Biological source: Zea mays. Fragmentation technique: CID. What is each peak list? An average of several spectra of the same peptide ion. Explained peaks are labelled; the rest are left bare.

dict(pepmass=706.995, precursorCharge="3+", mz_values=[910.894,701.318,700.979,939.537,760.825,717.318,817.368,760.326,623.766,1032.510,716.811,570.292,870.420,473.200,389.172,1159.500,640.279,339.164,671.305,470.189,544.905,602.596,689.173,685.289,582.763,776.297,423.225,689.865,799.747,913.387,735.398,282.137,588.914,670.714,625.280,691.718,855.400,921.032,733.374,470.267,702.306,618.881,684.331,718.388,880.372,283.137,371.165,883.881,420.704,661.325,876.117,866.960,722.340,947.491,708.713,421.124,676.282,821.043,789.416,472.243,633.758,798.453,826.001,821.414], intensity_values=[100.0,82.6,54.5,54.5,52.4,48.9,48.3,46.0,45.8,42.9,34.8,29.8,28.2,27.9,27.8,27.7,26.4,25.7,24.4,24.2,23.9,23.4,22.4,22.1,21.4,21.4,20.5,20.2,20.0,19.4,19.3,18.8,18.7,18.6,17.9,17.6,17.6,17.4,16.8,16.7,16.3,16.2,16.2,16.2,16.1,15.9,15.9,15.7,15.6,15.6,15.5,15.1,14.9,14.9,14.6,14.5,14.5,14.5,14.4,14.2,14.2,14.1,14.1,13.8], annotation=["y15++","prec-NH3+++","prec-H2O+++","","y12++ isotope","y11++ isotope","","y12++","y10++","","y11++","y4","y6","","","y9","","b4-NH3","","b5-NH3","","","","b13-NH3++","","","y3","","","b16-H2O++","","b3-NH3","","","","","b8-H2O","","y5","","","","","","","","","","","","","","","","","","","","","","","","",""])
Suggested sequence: QGIGMLSWSSDSHYFFTR
Assignment confidence: almost certain, 99%
Calculated monoisotopic mass: 2117.9629 Da; Backbone bonds with an ion: 9 of 17; Residues the ladder does not order: Q1-I3, G4-L6, S10-S12, F16-R18